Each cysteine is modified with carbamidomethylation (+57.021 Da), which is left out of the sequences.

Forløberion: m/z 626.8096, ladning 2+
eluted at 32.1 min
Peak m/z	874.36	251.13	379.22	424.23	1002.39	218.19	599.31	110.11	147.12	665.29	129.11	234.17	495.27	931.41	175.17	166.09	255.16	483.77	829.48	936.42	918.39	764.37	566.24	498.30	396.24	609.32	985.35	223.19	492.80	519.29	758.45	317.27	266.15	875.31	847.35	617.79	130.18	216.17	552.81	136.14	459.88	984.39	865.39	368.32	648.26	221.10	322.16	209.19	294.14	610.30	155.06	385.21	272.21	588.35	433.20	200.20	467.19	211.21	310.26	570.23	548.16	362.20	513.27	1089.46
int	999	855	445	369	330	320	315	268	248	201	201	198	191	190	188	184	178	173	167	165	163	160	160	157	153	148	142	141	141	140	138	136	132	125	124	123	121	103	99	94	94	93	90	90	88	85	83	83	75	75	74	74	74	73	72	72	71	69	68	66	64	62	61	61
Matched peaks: 110.11 -> Imm-H; 175.17 -> y1; 223.19 -> a2; 251.13 -> b2; 362.20 -> b3-NH3; 379.22 -> b3; 519.29 -> y5; 570.23 -> y10++; 588.35 -> b5-NH3; 617.79 -> prec-H2O++; 648.26 -> y6; 874.36 -> y8; 875.31 -> y8 isotope; 984.39 -> y9-H2O; 1002.39 -> y9
Interpretation: LHQPEEAAAMR
Posterior probability: 0.90
Molecular formula: C52H85N17O17S
Calculated monoisotopic mass: 1251.6030 Da
Error: +1.3 ppm

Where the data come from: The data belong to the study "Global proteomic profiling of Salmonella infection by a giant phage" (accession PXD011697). Species: Salmonella phage SPN3US. Experimental condition: material: cells; medium: M9CA medium with glucose. The digestion used trypsin. Instrument used: Orbitrap Fusion Lumos. Low-resolution MS/MS; allow 0.5 m/z on fragment masses.